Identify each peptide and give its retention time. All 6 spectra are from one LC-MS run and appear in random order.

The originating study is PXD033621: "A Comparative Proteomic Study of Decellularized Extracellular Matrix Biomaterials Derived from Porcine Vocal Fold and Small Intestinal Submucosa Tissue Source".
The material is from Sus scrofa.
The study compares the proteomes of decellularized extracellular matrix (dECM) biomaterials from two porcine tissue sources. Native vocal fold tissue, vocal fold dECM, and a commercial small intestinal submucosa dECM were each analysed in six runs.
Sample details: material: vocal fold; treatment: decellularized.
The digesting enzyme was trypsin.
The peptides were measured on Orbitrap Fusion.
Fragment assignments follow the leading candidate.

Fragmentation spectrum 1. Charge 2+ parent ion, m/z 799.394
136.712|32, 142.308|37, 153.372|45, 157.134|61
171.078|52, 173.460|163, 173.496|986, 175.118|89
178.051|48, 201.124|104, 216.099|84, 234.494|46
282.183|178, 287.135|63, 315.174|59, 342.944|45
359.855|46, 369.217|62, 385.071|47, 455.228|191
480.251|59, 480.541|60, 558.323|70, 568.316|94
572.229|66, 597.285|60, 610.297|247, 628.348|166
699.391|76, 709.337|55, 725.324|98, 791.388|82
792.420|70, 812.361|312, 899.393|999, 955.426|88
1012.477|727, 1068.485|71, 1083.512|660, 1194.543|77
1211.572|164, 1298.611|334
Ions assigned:
| m/z | ion |
|---|---|
| 175.118 | y1 |
| 201.124 | b2 |
| 216.099 | SQ internal |
| 282.183 | b3-H2O |
| 287.135 | SQA internal |
| 369.217 | b4-H2O |
| 568.316 | b6-H2O |
| 597.285 | y11-H2O^2 |
| 610.297 | y5 |
| 725.324 | y6 |
| 812.361 | y7 |
| 899.393 | y8 |
| 1012.477 | y9 |
| 1083.512 | y10 |
| 1194.543 | y11-NH3 |
| 1211.572 | y11 |
| 1298.611 | y12 |
Proposed sequence: LSVSQALSSDQGSYR 99%
Recorded at 55.5 min

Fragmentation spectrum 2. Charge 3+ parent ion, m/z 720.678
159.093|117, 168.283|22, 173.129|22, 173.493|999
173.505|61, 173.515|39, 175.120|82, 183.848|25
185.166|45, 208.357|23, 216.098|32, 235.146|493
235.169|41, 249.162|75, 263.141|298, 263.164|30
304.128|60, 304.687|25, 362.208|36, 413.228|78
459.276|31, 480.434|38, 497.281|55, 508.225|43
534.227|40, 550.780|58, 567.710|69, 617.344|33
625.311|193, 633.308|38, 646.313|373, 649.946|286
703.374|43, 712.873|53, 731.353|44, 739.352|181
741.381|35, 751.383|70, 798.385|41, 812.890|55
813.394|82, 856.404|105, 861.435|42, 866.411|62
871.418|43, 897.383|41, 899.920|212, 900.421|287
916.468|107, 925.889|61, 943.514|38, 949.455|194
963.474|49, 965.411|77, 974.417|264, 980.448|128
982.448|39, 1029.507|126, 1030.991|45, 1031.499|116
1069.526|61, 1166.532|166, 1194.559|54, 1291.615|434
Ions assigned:
| m/z | ion |
|---|---|
| 159.093 | immonium W |
| 175.120 | y1 |
| 235.146 | a2 |
| 263.141 | b2 |
| 362.208 | b3 |
| 413.228 | y3 |
| 508.225 | SSFW internal |
| 625.311 | y5 |
| 633.308 | y15^3 |
| 646.313 | y10^2 |
| 739.352 | y11^2 |
| 812.890 | y12^2 |
| 813.394 | y12^2 iso1 |
| 856.404 | y13^2 |
| 899.920 | y14^2 |
| 900.421 | y14^2 iso1 |
| 916.468 | y7 |
| 949.455 | y15^2 |
| 1030.991 | y16^2 |
| 1031.499 | y8 |
| 1194.559 | y9 |
| 1291.615 | y10 |
Proposed sequence: VYVSSFWPYDYKPDTHR 99%
Recorded at 75.7 min

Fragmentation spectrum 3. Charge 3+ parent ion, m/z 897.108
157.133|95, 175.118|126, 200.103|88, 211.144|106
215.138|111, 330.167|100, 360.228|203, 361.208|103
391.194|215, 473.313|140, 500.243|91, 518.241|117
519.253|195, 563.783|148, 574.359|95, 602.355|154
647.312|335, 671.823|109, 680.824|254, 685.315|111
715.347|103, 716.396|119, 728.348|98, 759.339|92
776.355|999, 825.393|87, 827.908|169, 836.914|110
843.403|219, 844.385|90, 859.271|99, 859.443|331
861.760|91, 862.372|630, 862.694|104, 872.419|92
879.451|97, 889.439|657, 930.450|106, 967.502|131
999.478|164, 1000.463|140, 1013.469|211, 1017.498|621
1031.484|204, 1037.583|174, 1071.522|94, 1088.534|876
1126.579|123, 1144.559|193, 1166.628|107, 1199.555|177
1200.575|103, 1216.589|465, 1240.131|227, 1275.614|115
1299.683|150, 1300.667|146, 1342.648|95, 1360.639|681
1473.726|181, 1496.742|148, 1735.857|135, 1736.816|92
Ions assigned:
| m/z | ion |
|---|---|
| 175.118 | y1 |
| 200.103 | QA internal |
| 215.138 | a2 |
| 330.167 | LTD internal |
| 391.194 | y3 |
| 500.243 | y8-H2O^2 |
| 519.253 | y4 |
| 563.783 | b10-H2O^2 |
| 647.312 | y5 |
| 671.823 | b12-H2O^2 |
| 680.824 | b12^2 |
| 715.347 | b6 |
| 776.355 | y6 |
| 825.393 | b7-H2O |
| 827.908 | b15-H2O^2 |
| 836.914 | b15^2 |
| 843.403 | b7 |
| 872.419 | y7-NH3 |
| 889.439 | y7 |
| 1000.463 | y8-NH3 |
| 1013.469 | b9-H2O |
| 1017.498 | y8 |
| 1031.484 | b9 |
| 1088.534 | y9 |
| 1144.559 | b10 |
| 1216.589 | y10 |
| 1360.639 | b12 |
| 1473.726 | b13 |
Proposed sequence: EITSHFQSTLTDIQAQIEQQSER 99%
Recorded at 98.7 min

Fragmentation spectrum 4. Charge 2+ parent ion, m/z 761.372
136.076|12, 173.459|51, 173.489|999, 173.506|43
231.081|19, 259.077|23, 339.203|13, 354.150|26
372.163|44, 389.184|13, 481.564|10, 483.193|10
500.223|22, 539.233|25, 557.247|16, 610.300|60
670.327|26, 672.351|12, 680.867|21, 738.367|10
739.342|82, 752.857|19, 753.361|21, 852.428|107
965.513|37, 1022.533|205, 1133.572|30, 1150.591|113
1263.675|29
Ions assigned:
| m/z | ion |
|---|---|
| 136.076 | immonium Y |
| 231.081 | a2 |
| 259.077 | b2 |
| 339.203 | PIQ internal |
| 354.150 | b3-H2O |
| 372.163 | b3 |
| 483.193 | b4-NH3 |
| 500.223 | b4 |
| 539.233 | b5-H2O |
| 557.247 | b5 |
| 610.300 | y5 |
| 670.327 | b6 |
| 672.351 | y12-NH3^2 |
| 680.867 | y12^2 |
| 739.342 | y6 |
| 752.857 | precursor-NH3^2 |
| 753.361 | precursor-NH3^2 iso1 |
| 852.428 | y7 |
| 965.513 | y8 |
| 1022.533 | y9 |
| 1133.572 | y10-NH3 |
| 1150.591 | y10 |
| 1263.675 | y11 |
Proposed sequence: C[+58.0055]PIQGLIEGQSYR 99%
Recorded at 76.3 min

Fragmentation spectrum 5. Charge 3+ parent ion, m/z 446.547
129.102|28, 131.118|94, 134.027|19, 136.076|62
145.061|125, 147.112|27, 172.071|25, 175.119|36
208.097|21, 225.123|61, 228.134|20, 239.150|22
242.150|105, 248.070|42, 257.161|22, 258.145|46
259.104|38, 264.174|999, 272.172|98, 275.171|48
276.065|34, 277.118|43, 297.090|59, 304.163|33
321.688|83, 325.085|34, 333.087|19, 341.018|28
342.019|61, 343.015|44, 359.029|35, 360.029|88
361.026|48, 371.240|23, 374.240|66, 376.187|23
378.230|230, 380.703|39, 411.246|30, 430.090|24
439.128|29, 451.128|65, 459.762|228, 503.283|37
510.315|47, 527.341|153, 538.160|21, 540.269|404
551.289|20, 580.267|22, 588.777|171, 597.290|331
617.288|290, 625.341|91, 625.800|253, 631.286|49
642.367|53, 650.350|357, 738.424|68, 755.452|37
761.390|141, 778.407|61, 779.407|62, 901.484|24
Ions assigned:
| m/z | ion |
|---|---|
| 136.076 | immonium Y |
| 145.061 | b2 |
| 172.071 | GN internal |
| 175.119 | y1 |
| 248.070 | NC[+58.0055]-CO internal |
| 259.104 | b3 |
| 264.174 | y4^2 |
| 272.172 | y2 |
| 276.065 | NC[+58.0055] internal |
| 297.090 | C[+58.0055]Y-CO internal |
| 321.688 | y5^2 |
| 325.085 | C[+58.0055]Y internal |
| 333.087 | GNC[+58.0055] internal |
| 378.230 | y6^2 |
| 411.246 | y3-NH3 |
| 439.128 | NC[+58.0055]Y internal |
| 459.762 | y7^2 |
| 510.315 | y4-NH3 |
| 527.341 | y4 |
| 540.269 | y8^2 |
| 588.777 | y9-NH3^2 |
| 597.290 | y9^2 |
| 617.288 | y10-NH3^2 |
| 625.341 | y5-NH3 |
| 625.800 | y10^2 |
| 642.367 | y5 |
| 738.424 | y6-NH3 |
| 755.452 | y6 |
| 901.484 | y7-NH3 |
Proposed sequence: SGNC[+58.0055]YLDVRPR 99%
Recorded at 37.0 min

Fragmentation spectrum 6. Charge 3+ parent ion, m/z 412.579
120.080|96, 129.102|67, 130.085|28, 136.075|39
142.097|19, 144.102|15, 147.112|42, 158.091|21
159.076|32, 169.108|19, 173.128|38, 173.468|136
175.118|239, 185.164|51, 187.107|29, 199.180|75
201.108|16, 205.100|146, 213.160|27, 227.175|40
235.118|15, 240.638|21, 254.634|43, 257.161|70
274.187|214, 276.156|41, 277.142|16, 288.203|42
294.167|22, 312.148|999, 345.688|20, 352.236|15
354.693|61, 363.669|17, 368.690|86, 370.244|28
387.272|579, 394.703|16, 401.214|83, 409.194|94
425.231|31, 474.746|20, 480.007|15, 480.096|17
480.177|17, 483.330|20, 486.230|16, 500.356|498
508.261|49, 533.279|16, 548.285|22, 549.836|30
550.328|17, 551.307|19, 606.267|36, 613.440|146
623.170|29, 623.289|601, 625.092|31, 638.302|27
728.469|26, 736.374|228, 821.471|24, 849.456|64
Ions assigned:
| m/z | ion |
|---|---|
| 158.091 | y1-NH3 |
| 175.118 | y1 |
| 185.164 | IV-CO internal |
| 199.180 | IL-CO internal |
| 205.100 | b3^2 |
| 213.160 | IV internal |
| 227.175 | IL internal |
| 254.634 | b4^2 |
| 257.161 | y2-NH3 |
| 274.187 | y2 |
| 276.156 | b2-H2O |
| 277.142 | b2-NH3 |
| 294.167 | b2 |
| 312.148 | b5^2 |
| 368.690 | b6^2 |
| 370.244 | y3-NH3 |
| 387.272 | y3 |
| 409.194 | b3 |
| 425.231 | b7^2 |
| 483.330 | y4-NH3 |
| 486.230 | RDVD internal |
| 500.356 | y4 |
| 508.261 | b4 |
| 549.836 | y9^2 |
| 606.267 | b5-NH3 |
| 613.440 | y5 |
| 623.289 | b5 |
| 728.469 | y6 |
| 736.374 | b6 |
| 849.456 | b7 |
Proposed sequence: HRDVDILIVR 99%
Recorded at 41.8 min